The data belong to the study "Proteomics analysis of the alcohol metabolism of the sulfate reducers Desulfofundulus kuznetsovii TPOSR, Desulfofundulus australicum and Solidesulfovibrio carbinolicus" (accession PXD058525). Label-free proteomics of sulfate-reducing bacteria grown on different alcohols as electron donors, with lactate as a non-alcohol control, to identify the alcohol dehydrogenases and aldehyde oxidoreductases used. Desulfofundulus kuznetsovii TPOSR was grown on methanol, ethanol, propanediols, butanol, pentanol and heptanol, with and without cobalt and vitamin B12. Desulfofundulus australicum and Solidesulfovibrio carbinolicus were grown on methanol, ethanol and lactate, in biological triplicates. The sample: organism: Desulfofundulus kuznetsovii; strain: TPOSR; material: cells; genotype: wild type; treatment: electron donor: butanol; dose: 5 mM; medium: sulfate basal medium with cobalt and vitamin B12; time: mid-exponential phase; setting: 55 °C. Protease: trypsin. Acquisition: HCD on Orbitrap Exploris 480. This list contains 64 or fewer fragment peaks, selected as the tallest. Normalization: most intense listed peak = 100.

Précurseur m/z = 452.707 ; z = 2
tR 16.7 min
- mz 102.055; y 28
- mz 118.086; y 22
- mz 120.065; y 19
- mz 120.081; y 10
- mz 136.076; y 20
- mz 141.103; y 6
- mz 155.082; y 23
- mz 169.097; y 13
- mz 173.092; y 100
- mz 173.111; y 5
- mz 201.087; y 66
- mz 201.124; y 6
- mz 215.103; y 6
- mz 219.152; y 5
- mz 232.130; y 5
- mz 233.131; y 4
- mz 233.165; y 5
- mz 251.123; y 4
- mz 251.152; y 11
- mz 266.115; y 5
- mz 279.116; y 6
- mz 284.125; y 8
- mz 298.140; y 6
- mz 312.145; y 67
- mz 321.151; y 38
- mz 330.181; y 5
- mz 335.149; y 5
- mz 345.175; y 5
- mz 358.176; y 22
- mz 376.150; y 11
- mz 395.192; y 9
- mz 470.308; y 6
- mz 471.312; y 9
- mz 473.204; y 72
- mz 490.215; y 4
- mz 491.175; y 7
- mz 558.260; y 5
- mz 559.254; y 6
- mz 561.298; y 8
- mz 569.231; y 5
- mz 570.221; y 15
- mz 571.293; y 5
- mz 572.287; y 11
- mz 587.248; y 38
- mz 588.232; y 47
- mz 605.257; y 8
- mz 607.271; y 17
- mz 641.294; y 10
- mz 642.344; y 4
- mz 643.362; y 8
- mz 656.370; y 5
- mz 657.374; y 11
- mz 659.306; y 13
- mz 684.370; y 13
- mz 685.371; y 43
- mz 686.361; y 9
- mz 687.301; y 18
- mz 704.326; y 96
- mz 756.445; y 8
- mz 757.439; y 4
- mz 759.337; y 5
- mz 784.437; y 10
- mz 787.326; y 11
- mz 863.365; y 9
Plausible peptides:
1. AEPPYDNV, 0.98
PTMs: none
Bond coverage: 6 of 7
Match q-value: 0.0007
Precursor neutral mass: 903.399 Da
Stretches of unproven order: A1-E2
Fragment assignments:
118.086,y1
232.130,y2
607.271,y5
704.326,y6
201.087,b2
298.140,b3
395.192,b4
558.260,b5
787.326,b7
215.103,y2-NH3
687.301,y6-NH3
173.092,a2
759.337,a7
358.176,internal-PPY
376.150,internal-PYD
473.204,internal-PPYD
587.248,internal-PPYDN
102.055,imm. E
136.076,imm. Y